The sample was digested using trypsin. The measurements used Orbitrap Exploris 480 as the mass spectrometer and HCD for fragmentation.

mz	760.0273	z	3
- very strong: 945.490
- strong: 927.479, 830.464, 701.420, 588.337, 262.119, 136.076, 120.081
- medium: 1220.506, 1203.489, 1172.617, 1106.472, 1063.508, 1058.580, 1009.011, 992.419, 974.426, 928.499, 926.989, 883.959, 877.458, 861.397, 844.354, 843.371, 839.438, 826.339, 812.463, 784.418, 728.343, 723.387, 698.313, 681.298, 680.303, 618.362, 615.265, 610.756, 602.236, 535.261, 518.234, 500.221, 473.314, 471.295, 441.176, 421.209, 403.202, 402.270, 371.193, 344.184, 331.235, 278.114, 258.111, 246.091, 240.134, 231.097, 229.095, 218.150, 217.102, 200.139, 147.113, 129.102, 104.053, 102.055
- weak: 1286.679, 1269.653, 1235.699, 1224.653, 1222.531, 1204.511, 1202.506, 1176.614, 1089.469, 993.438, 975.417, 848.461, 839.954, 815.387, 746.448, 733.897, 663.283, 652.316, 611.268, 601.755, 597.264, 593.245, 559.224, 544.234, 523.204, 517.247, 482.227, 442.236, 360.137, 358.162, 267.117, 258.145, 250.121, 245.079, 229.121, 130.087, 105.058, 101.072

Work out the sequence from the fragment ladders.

For the precursor at m/z 760.0273 in charge state 3+, the neutral mass is 2277.060 Da.

From the C-terminus, the y series, with water plus one proton (19.018) as its origin:
y1 147.113: +128.095 = K
y2 218.150: +71.037 = A
y3 331.235: +113.085 = L/I
y4 402.270: +71.035 = A
y5 473.314: +71.044 = A
y6 588.337: +115.023 = D
y7 701.420: +113.083 = L/I
y8 830.464: +129.044 = E
y9 945.490: +115.026 = D
y10 1058.580: +113.090 = L/I
y11 1172.617: +114.037 = N
Spacing between the final y ion and MH+: 1105.45 = a gap (residues unknown)

The b series is read from the N-terminus and starts from a proton (1.007):
b2 258.145: +257.138 = a gap that may be E + K, or R + T (this step gives no order)
b3 421.209: +163.064 = Y
b5 698.313: +277.104 = a gap that may be N + Y (this step gives no order)
b7 992.419: +294.106 = a gap that may be F + M(+15.99), or M + Y (this step gives no order)
b8 1106.472: +114.053 = N
b9 1220.506: +114.034 = N

Together the steps give [257.138 Da]Y[277.104 Da][294.106 Da]NNLDELDAALAK, with each open stretch written as its mass. Leu and Ile weigh the same, so both are written L.

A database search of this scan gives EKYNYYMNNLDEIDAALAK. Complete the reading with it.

257.138: EK, 257.138 by calculation
277.104: NY, 277.106 by calculation
294.106: YM, 294.104 by calculation
Total: 2277.062 Da calculated, 2277.060 Da from the precursor.

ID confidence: 99%
Peak annotations: 102.055 is a1; 104.053 is imm(M); 105.058 is imm(M) M+1; 129.102 is y1-H2O; 130.087 is y1-NH3; 136.076 is imm(Y); 147.113 is y1; 200.139 is y2-H2O; 218.150 is y2; 229.095 is int NN; 229.121 is int LD; 240.134 is b2-H2O; 245.079 is int DE; 246.091 is int MN; 250.121 is int YN-CO; 258.111 is int DAA; 258.145 is b2; 278.114 is int YN; 331.235 is y3; 358.162 is int LDE; 360.137 is int MNN; 371.193 is int IDAA; 402.270 is y4; 403.202 is b3-H2O; 421.209 is b3; 441.176 is int YNY; 473.314 is y5; 517.247 is b4-H2O; 588.337 is y6; 601.755 is b9-H2O++; 610.756 is b9++; 680.303 is b5-H2O; 698.313 is b5; 701.420 is y7; 830.464 is y8; 843.371 is b6-H2O; 844.354 is b6-NH3; 927.479 is y9-H2O; 945.490 is y9; 974.426 is b16++; 992.419 is b7; 1058.580 is y10; 1106.472 is b8; 1172.617 is y11; 1202.506 is b9-H2O; 1203.489 is b9-NH3; 1220.506 is b9